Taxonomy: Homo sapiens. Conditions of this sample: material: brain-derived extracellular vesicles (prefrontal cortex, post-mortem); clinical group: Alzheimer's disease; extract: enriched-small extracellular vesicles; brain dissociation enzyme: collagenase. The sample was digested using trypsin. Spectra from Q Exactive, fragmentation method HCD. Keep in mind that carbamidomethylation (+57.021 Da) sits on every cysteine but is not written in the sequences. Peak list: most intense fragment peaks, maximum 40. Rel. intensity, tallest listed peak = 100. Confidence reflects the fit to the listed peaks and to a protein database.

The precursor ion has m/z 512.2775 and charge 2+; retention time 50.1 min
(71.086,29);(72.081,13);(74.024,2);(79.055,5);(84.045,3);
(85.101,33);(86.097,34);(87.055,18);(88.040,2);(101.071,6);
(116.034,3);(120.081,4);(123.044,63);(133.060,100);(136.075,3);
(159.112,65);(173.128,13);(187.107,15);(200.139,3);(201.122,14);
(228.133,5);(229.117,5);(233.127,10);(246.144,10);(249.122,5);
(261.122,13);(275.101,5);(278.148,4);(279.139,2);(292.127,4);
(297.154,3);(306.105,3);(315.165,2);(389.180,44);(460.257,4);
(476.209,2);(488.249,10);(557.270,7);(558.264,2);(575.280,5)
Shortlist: unassigned